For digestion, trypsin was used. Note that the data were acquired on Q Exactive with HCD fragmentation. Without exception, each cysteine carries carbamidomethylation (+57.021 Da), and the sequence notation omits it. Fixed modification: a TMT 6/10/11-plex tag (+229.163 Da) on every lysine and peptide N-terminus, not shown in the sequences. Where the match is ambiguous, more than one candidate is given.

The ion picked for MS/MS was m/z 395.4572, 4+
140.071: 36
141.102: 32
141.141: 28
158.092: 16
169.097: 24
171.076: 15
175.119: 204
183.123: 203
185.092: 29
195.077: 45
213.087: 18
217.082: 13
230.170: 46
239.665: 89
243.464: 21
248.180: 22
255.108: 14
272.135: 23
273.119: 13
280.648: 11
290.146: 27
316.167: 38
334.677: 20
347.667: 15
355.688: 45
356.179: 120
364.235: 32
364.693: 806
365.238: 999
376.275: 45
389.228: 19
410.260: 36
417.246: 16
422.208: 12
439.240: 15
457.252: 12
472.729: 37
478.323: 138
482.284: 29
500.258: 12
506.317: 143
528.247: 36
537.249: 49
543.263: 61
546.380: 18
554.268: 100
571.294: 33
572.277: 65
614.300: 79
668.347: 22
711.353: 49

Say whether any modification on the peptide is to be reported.
None.

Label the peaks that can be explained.
141.102 = int PA-CO, 158.092 = y1-NH3, 169.097 = int PA, 175.119 = y1, 185.092 = int DP-CO, 213.087 = int DP, 217.082 = int TD, 230.170 = tag ion, 243.464 = y6³⁺, 272.135 = y2-H2O, 273.119 = y2-NH3, 280.648 = y4²⁺, 290.146 = y2, 316.167 = y5²⁺, 355.688 = y6-H2O²⁺, 356.179 = y6-NH3²⁺, 364.693 = y6²⁺, 365.238 = a1, 422.208 = y7²⁺, 439.240 = int PANR, 472.729 = y8²⁺, 478.323 = a2, 506.317 = b2, 528.247 = y9-H2O²⁺, 537.249 = y9²⁺, 543.263 = y4-NH3, 554.268 = int PANRD, 614.300 = y5-NH3, 711.353 = y6-NH3

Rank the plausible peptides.
  YIETDPANRDR [99%]

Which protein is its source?
Gelsolin (GSN, P06396), residues 730 to 740; it is shared, with other genes numbering 1.

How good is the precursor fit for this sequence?
From the calculated m/z, 395.4573, an error of -0.2 ppm follows.

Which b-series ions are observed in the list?
b2.